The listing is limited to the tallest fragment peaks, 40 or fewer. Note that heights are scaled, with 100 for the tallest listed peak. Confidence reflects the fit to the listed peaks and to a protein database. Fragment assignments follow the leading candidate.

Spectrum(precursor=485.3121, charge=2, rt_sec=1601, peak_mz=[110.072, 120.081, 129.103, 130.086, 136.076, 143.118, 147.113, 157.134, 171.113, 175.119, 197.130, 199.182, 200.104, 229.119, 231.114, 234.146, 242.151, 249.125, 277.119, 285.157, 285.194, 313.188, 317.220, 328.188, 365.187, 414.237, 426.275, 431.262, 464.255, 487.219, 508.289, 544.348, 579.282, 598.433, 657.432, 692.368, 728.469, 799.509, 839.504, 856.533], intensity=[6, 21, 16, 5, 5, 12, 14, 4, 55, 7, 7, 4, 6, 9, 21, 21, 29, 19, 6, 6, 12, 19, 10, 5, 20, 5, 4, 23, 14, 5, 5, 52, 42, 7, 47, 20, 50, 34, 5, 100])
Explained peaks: y1+ = 147.113, y3+ = 317.220, y4+ = 431.262, y5+ = 544.348, y6+ = 657.432, y7+ = 728.469, y8+ = 799.509, y9+ = 856.533, b2+ = 171.113, b3+ = 242.151, b4+ = 313.188, b5+ = 426.275, y1-H2O+ = 129.103, y1-NH3+ = 130.086, y4-NH3+ = 414.237, y9-NH3+ = 839.504, a2+ = 143.118, a4+ = 285.194, int(GAA) = 200.104, int(ING) = 285.157
Match: LGAAIINGLK
Est. probability: 0.99
Mods: none
Precursor mass error: +8.0 ppm
Share of listed intensity explained: 67%
Bond coverage: 8 of 9
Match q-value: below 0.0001
Taxon: Methanococcus maripaludis
Neutral mass: 968.610 Da

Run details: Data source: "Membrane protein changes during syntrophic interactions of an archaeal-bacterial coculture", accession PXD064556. Species in the dataset: Nitratidesulfovibrio vulgaris str. Hildenborough and Methanococcus maripaludis S2. Conditions of this sample: material: whole cells; medium: CCMA medium, anaerobic, 37 °C; time: stationary phase. The proteins had been digested by trypsin. The fragmentation method was HCD, and the measurements were made on Orbitrap Exploris 480.